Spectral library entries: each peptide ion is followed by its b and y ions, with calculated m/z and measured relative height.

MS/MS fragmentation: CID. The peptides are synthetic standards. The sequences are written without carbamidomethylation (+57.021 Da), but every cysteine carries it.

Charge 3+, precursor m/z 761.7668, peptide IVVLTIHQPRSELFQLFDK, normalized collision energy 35
262.140 20 y2
312.228 80 b3
399.213 20 y6²⁺
409.208 50 y3
425.312 30 b4
520.277 10 y8²⁺
522.292 20 y4
526.360 30 b5
622.877 30 b11²⁺
639.444 30 b6
641.843 20 y10²⁺
650.351 30 y5
687.399 60 b12²⁺
690.370 130 y11²⁺
743.941 120 b13²⁺
754.399 80 y12²⁺
776.503 40 b7
797.419 30 y6
817.475 20 b14²⁺
822.928 500 y13²⁺
879.470 320 y14²⁺
881.504 70 b15²⁺
904.561 60 b8
910.503 30 y7
929.994 859 y15²⁺
938.046 70 b16²⁺
986.536 619 y16²⁺
1011.580 90 b17²⁺
1036.070 999 y17²⁺
1069.094 140 b18²⁺
1085.605 60 y18²⁺
1126.578 10 y9
1379.732 20 y11

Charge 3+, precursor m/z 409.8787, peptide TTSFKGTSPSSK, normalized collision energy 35
203.103 152 b2
396.217 43 y8²⁺
418.230 43 y4
469.751 22 y9²⁺
505.262 22 y5
513.267 999 y10²⁺
563.791 87 y11²⁺

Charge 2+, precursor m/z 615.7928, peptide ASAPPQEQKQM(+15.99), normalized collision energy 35
422.207 20 y3
469.241 20 b9²⁺
501.240 999 y8²⁺
536.758 150 y9²⁺
550.265 20 y4
580.274 20 y10²⁺
679.308 10 y5
681.320 10 b7
809.379 20 b8
904.419 30 y7
1001.472 30 y8
1065.532 20 b10

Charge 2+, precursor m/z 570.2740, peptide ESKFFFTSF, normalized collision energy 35
166.086 260 y1
217.082 20 b2
253.118 879 y2
345.177 30 b3
354.166 719 y3
444.219 20 b7²⁺
462.237 20 y7²⁺
487.735 350 b8²⁺
492.245 70 b4
501.234 999 y4
639.314 260 b5
648.303 210 y5
786.382 200 b6
795.371 130 y6
887.430 240 b7
923.466 80 y7
974.462 270 b8

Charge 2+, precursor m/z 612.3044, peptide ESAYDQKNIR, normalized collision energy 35
288.203 214 y2
329.703 143 y5²⁺
387.217 71 y6²⁺
402.246 500 y3
468.749 500 y7²⁺
504.267 714 y8²⁺
530.341 357 y4
547.783 856 y9²⁺
566.209 143 b5
658.399 999 y5
773.426 642 y6
936.490 285 y7
1007.527 71 y8
1049.490 143 b9